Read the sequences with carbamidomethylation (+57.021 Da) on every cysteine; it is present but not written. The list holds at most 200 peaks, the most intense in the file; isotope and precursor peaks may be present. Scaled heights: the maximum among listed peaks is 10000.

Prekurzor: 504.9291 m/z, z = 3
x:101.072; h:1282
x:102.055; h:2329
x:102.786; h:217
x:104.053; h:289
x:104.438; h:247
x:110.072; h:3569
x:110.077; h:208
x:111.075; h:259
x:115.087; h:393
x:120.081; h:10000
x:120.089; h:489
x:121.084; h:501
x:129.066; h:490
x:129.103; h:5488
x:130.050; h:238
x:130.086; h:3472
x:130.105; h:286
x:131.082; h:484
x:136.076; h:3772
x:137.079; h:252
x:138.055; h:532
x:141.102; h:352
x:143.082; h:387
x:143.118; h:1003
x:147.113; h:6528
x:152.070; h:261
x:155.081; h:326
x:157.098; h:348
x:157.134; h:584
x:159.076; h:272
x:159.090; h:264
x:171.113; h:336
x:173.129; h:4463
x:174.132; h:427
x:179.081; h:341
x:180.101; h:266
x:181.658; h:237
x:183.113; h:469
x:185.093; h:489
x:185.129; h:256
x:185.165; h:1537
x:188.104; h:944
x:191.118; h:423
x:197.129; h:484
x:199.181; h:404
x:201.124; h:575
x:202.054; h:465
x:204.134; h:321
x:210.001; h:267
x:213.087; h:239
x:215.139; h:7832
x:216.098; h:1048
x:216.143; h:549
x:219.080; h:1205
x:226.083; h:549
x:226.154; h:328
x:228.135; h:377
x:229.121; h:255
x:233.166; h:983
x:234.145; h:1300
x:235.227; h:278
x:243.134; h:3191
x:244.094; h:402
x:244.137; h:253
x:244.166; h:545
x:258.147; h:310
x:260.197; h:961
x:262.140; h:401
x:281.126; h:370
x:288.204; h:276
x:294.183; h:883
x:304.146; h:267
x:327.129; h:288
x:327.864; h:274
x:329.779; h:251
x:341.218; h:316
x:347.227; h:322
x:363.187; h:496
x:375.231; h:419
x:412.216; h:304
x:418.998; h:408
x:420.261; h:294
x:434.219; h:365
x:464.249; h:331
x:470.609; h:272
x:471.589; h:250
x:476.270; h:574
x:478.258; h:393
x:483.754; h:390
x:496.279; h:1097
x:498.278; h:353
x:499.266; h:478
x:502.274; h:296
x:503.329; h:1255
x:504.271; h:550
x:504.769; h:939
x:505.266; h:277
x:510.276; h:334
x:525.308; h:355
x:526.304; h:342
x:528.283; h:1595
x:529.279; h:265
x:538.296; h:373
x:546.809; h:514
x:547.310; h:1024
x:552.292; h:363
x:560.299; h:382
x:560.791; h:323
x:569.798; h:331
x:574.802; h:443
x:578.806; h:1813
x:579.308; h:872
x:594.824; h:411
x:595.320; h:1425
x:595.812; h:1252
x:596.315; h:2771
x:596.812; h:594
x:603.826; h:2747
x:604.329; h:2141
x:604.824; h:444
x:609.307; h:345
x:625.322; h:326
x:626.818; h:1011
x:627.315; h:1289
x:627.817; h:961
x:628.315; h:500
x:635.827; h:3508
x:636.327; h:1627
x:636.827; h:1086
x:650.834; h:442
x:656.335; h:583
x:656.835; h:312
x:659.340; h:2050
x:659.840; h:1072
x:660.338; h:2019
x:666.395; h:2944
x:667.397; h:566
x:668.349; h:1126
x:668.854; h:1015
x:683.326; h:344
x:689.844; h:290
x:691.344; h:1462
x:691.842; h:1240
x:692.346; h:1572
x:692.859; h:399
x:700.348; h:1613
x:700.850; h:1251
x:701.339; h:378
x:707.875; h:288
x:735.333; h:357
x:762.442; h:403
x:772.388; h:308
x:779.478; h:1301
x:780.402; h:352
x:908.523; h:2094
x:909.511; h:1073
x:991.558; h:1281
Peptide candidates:
* LENTM(+15.99)ELYRLSK (99%)
Monoisotopic mass: 1511.7654 Da; Intensity explained: 50%; From protein: Inositol hexakisphosphate and diphosphoinositol-pentakisphosphate kinase 2 (PPIP5K2, O43314); Taxon: Homo sapiens
Fragment matches:
147.113  y1
234.145  y2
347.227  y3
503.329  y4
666.395  y5
779.478  y6
908.523  y7
528.283  y8 2+
578.806  y9 2+
635.827  y10 2+
700.348  y11 2+
243.134  b2
129.103  y1-H2O
130.086  y1-NH3
991.558  y8-CH4SO
496.279  y8-CH4SO 2+
546.809  y9-CH4SO 2+
569.798  y9-H2O 2+
603.826  y10-CH4SO 2+
626.818  y10-H2O 2+
627.315  y10-NH3 2+
668.349  y11-CH4SO 2+
691.344  y11-H2O 2+
215.139  a2
102.055  immonium E
104.053  immonium M
136.076  immonium Y
130.105  y1-H2O iso1
137.079  immonium Y iso1
216.143  a2 iso1
244.137  b2 iso1
579.308  y9 2+ iso1
604.329  y10-CH4SO 2+ iso1
627.817  y10-NH3 2+ iso1
628.315  y10-NH3 2+ iso2
636.327  y10 2+ iso1
636.827  y10 2+ iso2
667.397  y5 iso1
668.854  y11-CH4SO 2+ iso1
691.842  y11-H2O 2+ iso1
692.346  y11-H2O 2+ iso2
700.850  y11 2+ iso1

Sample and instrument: The sample originates from Homo sapiens. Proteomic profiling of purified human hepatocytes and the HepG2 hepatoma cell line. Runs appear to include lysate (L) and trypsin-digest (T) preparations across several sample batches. The sample: method: Q Exactive, LC-MS/MS. The protein sample was treated with trypsin for digestion. The data were collected using HCD fragmentation.